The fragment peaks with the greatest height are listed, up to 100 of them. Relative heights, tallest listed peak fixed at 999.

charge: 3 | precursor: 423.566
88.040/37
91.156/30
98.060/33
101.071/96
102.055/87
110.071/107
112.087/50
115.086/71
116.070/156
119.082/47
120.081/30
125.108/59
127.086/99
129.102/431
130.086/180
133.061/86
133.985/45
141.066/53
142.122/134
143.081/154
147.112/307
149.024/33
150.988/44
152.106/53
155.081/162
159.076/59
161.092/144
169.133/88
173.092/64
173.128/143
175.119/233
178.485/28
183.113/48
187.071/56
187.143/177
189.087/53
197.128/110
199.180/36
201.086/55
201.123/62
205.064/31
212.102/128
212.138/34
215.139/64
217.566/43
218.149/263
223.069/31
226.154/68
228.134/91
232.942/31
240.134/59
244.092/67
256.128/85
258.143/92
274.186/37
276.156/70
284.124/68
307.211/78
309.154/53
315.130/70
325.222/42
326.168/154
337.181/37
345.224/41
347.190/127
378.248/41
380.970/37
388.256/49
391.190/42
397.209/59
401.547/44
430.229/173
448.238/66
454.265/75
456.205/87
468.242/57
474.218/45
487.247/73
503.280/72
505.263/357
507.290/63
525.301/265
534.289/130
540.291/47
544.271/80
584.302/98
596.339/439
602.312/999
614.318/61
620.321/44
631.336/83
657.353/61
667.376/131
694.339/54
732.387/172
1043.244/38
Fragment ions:
602.312 y6
596.339 b6
129.102 y1-H2O
505.263 y5
147.112 y1
525.301 b5
130.086 y1-NH3
430.229 y4-H2O
326.168 PVE internal
667.376 b7
347.190 y3
584.302 y6-H2O
258.143 y2-H2O
102.055 E immonium
456.205 PGTAE internal
256.128 PGT internal
307.211 b3-H2O
454.265 b4
487.247 y5-H2O
276.156 y2
226.154 b2
448.238 y4
507.290 b5-H2O
240.134 AAP internal
397.209 PVEA internal
468.242 PVEAA internal
325.222 b3
337.181 y7 2+
Proposed peptide: KPVEAAAPGTAEK (99%)
Formula: C55H93N15O19
Theoretical neutral mass: 1267.6772 Da
Intensity explained: 48%

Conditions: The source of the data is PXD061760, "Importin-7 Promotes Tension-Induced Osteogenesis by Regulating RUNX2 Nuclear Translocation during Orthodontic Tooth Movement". Organism of origin: Rattus norvegicus. Recorded for this sample: material: bone marrow mesenchymal stem cells (lysate); pull-down: anti-IPO7 antibody; extract: immunoprecipitate. The protease here was trypsin. The measurements were made on Q Exactive. Fragment m/z values are singly charged equivalents where a charge could be assigned, and as recorded otherwise.